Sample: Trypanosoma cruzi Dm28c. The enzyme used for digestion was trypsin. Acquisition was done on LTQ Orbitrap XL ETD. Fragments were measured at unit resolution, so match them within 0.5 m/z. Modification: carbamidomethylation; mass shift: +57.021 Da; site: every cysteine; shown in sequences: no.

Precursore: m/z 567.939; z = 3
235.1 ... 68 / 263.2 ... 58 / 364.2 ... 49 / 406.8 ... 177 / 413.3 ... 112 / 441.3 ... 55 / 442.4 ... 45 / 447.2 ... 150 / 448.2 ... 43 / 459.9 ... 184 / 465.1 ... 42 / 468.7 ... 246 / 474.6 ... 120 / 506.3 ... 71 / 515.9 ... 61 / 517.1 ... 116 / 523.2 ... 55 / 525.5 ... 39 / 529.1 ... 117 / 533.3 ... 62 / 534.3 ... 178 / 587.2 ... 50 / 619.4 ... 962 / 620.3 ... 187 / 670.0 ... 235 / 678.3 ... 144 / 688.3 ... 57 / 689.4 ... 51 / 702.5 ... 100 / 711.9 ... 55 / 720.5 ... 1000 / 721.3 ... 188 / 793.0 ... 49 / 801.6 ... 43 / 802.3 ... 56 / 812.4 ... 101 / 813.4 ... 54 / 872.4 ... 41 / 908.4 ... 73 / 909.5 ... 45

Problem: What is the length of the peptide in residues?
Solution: It contains 16 residues.

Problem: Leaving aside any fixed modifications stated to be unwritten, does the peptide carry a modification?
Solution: No, there is none to report.

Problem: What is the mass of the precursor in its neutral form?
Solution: The m/z less the proton mass (1.00728), all multiplied by 3, is 1700.795 Da.

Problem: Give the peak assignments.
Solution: 812.4 [y7], 406.8 [y7++], 506.3 [y10++ +GAA], 619.4 [y12++ +PE], 413.3 [y12+++], 670.0 [y13++ +T], 720.5 [y14++ +T], 263.2 [b2 +VY], 364.2 [b3 +T], 465.1 [b4 +T], 468.7 [y9-H2O++], 872.4 [b9-H2O], 235.1 [a2], 534.3 [a5], 447.2 [b4-H2O or y13+++], 813.4 [y7 isotope]

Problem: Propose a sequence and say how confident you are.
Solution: VYTTPEGAAPGCHVSR - 99%

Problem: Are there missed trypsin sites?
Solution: No, none.

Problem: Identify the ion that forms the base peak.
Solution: The ion y14++ gives the peak at m/z 720.5; it corresponds to the last 14 residues (TTPEGAAPGCHVSR), charge 2+.

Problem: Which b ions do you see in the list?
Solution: b2, b3 and b4.

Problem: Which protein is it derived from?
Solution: Fatty acid elongase 2 (ELO2, Q4DHY2), residues 222 to 237.